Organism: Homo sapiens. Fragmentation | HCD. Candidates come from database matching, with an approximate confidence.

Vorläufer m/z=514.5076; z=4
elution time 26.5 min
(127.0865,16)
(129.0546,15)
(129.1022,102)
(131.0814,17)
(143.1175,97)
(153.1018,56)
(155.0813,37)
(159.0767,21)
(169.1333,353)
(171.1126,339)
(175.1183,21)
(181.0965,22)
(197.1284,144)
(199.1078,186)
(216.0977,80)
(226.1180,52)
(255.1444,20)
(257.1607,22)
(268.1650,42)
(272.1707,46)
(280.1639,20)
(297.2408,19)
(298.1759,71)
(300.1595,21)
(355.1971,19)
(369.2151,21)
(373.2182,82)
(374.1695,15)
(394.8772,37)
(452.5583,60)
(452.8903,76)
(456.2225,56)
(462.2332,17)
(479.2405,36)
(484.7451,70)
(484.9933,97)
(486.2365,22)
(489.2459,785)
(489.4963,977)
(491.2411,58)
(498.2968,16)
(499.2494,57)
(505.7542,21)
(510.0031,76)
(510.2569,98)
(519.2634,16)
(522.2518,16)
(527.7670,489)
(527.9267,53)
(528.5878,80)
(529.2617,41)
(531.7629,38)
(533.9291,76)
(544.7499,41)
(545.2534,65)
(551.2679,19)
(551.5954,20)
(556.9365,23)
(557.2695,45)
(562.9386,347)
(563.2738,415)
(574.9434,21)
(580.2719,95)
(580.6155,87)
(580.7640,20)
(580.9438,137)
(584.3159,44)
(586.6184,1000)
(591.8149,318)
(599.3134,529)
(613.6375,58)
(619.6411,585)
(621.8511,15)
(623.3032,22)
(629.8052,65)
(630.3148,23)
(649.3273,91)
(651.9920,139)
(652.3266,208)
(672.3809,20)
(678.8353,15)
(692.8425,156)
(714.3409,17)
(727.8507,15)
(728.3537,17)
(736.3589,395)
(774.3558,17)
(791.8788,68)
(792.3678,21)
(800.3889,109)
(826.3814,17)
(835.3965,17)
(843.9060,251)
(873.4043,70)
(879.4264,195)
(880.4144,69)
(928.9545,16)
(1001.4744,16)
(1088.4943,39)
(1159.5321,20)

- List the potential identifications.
  TPVASQSSDKPSRDPETPR [confident]

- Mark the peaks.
  131.0814 → int(AS-CO)
159.0767 → int(AS)
169.1333 → int(PV-CO)
171.1126 → a2
175.1183 → y1
181.0965 → b2-H2O
197.1284 → int(PV)
199.1078 → b2
216.0977 → int(SQ)
255.1444 → y2-NH3
268.1650 → int(PVA)
272.1707 → y2
280.1639 → b3-H2O
298.1759 → b3
300.1595 → y5 2+
355.1971 → int(PVAS)
369.2151 → b4
373.2182 → y3
374.1695 → int(ASQS)
394.8772 → y10 3+
456.2225 → int(PSRD)
462.2332 → y12 3+
479.2405 → y8 2+
486.2365 → b14 3+
489.2459 → y18 4+
489.4963 → y18 4+ 13C
491.2411 → y13 3+
510.0031 → precursor-H2O 4+
510.2569 → precursor-NH3 4+
527.7670 → y9 2+
533.9291 → y14 3+
562.9386 → y15 3+
563.2738 → y15 3+ 13C
586.6184 → y16 3+
591.8149 → y10 2+
599.3134 → y5
619.6411 → y17 3+
649.3273 → y11 2+
651.9920 → y18 3+
652.3266 → y18 3+ 13C
692.8425 → y12 2+
714.3409 → y6
727.8507 → y13-NH3 2+
728.3537 → y13-NH3 2+ 13C
736.3589 → y13 2+
791.8788 → y14-NH3 2+
800.3889 → y14 2+
835.3965 → y15-NH3 2+
843.9060 → y15 2+
879.4264 → y16 2+
928.9545 → y17 2+